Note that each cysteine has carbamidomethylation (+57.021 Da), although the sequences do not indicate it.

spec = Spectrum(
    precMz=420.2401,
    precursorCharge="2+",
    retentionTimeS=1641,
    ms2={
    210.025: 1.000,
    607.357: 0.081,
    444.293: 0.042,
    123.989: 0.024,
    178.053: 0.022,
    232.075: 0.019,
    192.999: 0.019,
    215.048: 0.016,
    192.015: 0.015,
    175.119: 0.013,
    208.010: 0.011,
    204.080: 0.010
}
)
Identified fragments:
- 175.119: y1
What it could be:
1. DLHVSLR | 60%
2. another sequence or form | 40%
Neutral mass: 838.466 Da

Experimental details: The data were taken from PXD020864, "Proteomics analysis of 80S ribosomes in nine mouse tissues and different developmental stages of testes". The sample was prepared from Mus musculus. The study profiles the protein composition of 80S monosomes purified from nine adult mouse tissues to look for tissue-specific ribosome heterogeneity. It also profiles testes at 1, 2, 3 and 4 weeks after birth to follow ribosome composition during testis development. 80S monosomes isolated; proteins extracted in urea buffer, trypsin digested, desalted on tC18 Sep-Pak; nanoLC (Easy-nLC 1200, PepMap C18 trap and 25 cm analytical column) coupled to Orbitrap Fusion Lumos. Experimental condition: material: testis; time: adult; extract: 80S ribosome (monosome) proteins. Cleavage enzyme: trypsin. Acquired on Orbitrap Fusion Lumos with HCD.